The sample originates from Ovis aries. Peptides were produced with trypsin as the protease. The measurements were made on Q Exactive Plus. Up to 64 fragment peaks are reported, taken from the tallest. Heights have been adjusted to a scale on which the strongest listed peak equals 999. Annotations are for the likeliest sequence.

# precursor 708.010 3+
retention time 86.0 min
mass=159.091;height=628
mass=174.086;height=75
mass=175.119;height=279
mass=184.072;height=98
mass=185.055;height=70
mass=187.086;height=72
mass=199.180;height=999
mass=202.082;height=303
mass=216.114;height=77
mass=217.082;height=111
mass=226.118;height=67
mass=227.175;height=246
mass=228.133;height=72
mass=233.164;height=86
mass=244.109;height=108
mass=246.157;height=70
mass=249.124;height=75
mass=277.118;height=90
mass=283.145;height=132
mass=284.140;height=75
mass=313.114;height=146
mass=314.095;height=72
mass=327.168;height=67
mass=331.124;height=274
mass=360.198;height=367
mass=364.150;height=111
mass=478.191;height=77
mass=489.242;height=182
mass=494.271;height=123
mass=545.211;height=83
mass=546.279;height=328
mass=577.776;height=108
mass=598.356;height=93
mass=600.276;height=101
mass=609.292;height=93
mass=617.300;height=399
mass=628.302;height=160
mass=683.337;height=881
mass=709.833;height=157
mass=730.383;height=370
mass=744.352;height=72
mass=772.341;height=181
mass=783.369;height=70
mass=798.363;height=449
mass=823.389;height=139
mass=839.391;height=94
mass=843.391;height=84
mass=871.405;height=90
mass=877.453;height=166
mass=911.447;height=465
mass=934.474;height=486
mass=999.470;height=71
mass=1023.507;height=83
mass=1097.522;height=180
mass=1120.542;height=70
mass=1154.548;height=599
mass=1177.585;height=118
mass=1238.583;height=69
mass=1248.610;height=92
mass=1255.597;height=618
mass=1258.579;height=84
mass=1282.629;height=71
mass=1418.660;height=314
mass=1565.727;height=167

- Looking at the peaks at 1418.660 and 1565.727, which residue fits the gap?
  A gap of 147.067 fits phenylalanine (F), residue mass 147.068.

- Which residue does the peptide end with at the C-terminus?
  R, arginine.

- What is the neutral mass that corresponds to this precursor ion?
  (m/z − 1.00728) × 3 = 2121.008 Da.

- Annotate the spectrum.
  y(1) +R at 175.119; y(3) +GQ at 360.198; y(4) +W at 546.279; y(5) +H at 683.337; y(6) +D at 798.363; y(7) +L at 911.447; y(8) +W at 1097.522; y(9) +G at 1154.548; y(9)^2 at 577.776; y(10) +T at 1255.597; y(10)^2 at 628.302; y(11) +Y at 1418.660; y(11)^2 at 709.833; y(12) +F at 1565.727; y(12)^2 at 783.369; b(2) +LI at 227.175; a(2) at 199.180; internal NS-CO at 174.086; internal NS-H2O at 184.072; internal NS at 202.082; internal GW-CO at 216.114; internal SE at 217.082; internal IN at 228.133; internal GW at 244.109; internal EF-CO at 249.124; internal EF at 277.118; internal NSE-H2O at 313.114; internal NSE at 331.124; internal SEF at 364.150; internal NSEF at 478.191; imm W at 159.091

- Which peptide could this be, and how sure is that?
  LINSEFYTGWLDHWGQR
Estimated confidence: almost certain, 99%
Alternative assignments: none

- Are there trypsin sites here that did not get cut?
  It has none.

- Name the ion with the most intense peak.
  At m/z 199.180 the ion is a(2), which denotes the first 2 residues (LI), charge 1+, minus CO.

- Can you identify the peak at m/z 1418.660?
  The m/z 1418.660 peak is y(11), meaning the last 11 residues (YTGWLDHWGQR), charge 1+.